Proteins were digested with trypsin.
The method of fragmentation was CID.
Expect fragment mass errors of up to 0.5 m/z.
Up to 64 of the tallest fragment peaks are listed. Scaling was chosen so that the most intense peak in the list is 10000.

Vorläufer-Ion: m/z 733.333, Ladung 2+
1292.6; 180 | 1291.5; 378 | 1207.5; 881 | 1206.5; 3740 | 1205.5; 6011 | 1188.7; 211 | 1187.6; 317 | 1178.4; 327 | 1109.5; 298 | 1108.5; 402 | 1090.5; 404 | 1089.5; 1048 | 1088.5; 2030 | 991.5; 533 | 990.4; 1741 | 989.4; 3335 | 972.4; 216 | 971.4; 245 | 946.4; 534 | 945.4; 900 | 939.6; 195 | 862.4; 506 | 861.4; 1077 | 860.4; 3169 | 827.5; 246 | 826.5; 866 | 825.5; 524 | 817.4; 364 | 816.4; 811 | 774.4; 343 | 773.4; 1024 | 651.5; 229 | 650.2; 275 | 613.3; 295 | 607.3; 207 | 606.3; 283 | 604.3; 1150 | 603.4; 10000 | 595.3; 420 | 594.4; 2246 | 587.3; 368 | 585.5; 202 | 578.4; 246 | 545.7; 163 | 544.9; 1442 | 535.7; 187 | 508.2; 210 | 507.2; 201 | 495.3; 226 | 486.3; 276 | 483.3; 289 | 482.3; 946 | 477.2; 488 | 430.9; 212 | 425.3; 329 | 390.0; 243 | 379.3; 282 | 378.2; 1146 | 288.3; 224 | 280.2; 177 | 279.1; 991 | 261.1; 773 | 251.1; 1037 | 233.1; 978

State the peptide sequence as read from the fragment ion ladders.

Precursor m/z 733.333 at 2+ works out to 1464.651 Da neutral mass.

The y-ion series, read from the C-terminus, with a start of 19.018 (water plus a proton):
y2 288.3: +269.3 = a gap, perhaps L/I + R
y3 425.3: +137.0 = H
y4 482.3: +57.0 = G
y5 613.3: +131.0 = M
y6 773.4: +160.1 = C(+57.02)
y7 860.4: +87.0 = S
y8 989.4: +129.0 = E
y9 1088.5: +99.1 = V
y10 1187.6: +99.1 = V
The last y ion falls 278.1 short of MH+, which corresponds to a gap, perhaps D + Y, or F + M, or M + M(+15.99)

Here is the b series, read from the N-terminus and starting from a proton (1.007):
b2 279.1: +278.1 = a gap, perhaps D + Y, or F + M, or M + M(+15.99)
b3 378.2: +99.1 = V
b4 477.2: +99.0 = V
b5 606.3: +129.1 = E
b(n) 1178.4: +572.1 = a gap of unknown composition
b(n) 1291.5: +113.1 = L/I
Remaining mass between the last b ion and MH+ - H2O: 156.1 = R

Putting the steps together: [278.1 Da]VVESC(cam)MGHLR. This is not a full sequence. L = Leu or Ile.

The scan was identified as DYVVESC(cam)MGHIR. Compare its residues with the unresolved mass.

278.1 Da is DY, whose residues add up to 278.090.
Peptide mass: 1464.649 Da (calculated).

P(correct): 0.99
Fragment ions: 288.3 -> y2 +IR | 425.3 -> y3 +H | 482.3 -> y4 +G | 613.3 -> y5 +M | 773.4 -> y6 +C(cam) | 860.4 -> y7 +S | 430.9 -> y7++ | 989.4 -> y8 +E | 495.3 -> y8++ | 1088.5 -> y9 +V | 544.9 -> y9++ | 1187.6 -> y10 +V | 594.4 -> y10++ | 279.1 -> b2 +DY | 378.2 -> b3 +V | 477.2 -> b4 +V | 606.3 -> b5 +E | 1178.4 -> b10 | 1291.5 -> b11 +I | 971.4 -> y8-H2O | 261.1 -> b2-H2O | 251.1 -> a2 | 578.4 -> a5 | 379.3 -> b3 M+1 | 483.3 -> y4 M+1 | 774.4 -> y6 M+1 | 861.4 -> y7 M+1 | 990.4 -> y8 M+1 | 1089.5 -> y9 M+1 | 1188.7 -> y10 M+1 | 1292.6 -> b11 M+1